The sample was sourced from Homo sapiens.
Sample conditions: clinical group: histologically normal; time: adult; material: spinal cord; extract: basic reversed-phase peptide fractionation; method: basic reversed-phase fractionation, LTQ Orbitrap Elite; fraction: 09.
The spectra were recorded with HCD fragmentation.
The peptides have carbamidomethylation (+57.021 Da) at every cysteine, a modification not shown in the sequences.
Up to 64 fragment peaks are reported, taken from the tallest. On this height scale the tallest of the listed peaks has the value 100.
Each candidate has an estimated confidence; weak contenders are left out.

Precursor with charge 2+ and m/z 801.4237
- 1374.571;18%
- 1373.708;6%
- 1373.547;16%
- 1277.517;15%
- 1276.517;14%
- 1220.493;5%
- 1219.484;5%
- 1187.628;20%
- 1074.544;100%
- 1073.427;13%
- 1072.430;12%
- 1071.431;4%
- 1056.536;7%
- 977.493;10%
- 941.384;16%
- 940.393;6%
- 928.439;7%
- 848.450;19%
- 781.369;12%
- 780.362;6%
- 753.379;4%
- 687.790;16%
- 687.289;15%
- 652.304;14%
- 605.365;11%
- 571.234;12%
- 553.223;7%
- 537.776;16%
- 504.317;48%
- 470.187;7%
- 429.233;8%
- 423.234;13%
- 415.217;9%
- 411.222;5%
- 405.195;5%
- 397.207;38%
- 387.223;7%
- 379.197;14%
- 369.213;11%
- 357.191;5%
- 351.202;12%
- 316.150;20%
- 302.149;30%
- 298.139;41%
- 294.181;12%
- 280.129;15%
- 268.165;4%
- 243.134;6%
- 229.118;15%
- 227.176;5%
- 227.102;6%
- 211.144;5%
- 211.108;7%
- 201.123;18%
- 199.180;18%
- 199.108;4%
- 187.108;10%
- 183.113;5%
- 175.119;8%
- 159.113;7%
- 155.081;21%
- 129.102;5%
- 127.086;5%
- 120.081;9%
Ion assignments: y2 +FK 294.181; y4 +PL 504.317; y5 +T 605.365; y8 +GGE 848.450; y9 +E 977.493; y10 +P 1074.544; y10^2 537.776; y11 +L 1187.628; b2 +Q(+0.98)V 229.118; b3 +S 316.150; b4 +V 415.217; y1-H2O 129.102; y10-H2O 1056.536; b2-H2O 211.108; b3-H2O 298.139; b4-H2O 397.207; a2 201.123; a4 387.223; internal VS-CO 159.113; internal VS 187.108; internal TP 199.108; internal LP 211.144; internal PE 227.102; internal PEGGE 470.187; internal PEGGET 571.234; Imm-F 120.081
Candidate sequences:
  Q(+0.98)VSVLPEGGETPLFK - confident, 99%
Modifications: deamidation on Q1; Chemical formula: C73H116N16O24; Calculated mass: 1600.8348 Da; Error: -1.2 ppm; Matched intensity: 54%; Source protein: Gelsolin (GSN, P06396); Location: 376-390; Protein's organism: Homo sapiens; Precursor neutral mass: 1600.833 Da; Residues whose order the peaks leave open: Q1-V2, G8-E10, P12-L13, F14-K15